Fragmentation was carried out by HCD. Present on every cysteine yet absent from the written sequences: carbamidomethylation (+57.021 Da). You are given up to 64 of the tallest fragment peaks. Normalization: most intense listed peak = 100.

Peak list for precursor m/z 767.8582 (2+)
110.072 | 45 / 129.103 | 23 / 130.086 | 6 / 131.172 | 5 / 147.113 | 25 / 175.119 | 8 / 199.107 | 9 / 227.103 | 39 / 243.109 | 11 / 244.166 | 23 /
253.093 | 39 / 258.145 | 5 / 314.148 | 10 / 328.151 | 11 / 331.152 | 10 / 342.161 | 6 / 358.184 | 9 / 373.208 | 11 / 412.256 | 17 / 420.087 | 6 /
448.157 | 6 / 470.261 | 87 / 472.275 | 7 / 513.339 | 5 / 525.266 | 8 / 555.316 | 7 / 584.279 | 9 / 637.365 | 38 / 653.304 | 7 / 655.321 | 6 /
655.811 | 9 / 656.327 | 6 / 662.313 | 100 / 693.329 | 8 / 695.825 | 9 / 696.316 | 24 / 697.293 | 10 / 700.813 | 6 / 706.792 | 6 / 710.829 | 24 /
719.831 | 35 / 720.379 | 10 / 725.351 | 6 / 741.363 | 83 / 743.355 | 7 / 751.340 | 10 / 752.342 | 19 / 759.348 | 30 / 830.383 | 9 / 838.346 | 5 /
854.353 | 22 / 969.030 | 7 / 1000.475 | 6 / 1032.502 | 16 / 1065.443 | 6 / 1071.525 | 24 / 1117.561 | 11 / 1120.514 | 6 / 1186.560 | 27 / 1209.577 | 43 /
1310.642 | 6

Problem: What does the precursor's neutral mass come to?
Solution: 1533.702 Da [(m/z − 1.00728) × 2].

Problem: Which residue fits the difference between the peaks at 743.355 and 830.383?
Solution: Difference 87.028, in line with serine (S) (residue mass 87.032).

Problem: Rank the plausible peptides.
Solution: NPHDAGLSSGEPPEK - 99%

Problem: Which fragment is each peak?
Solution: 662.31 -> y13(2+), 470.26 -> y4, 110.07 -> imm H, 227.10 -> internal EP, 253.09 -> internal HD, 759.35 -> prec-NH3(2+), 1186.56 -> y12, 147.11 -> y1, 710.83 -> y14(2+), 1071.53 -> y11, 129.10 -> y1-H2O, 373.21 -> y3, 331.15 -> b3-H2O, 830.38 -> y8, 199.11 -> internal EP-CO, 653.30 -> y13-H2O(2+), 743.36 -> y7, 1000.48 -> y10, 725.35 -> y7-H2O, 656.33 -> y6, 1065.44 -> b11, 130.09 -> y1-NH3, 258.15 -> y2-H2O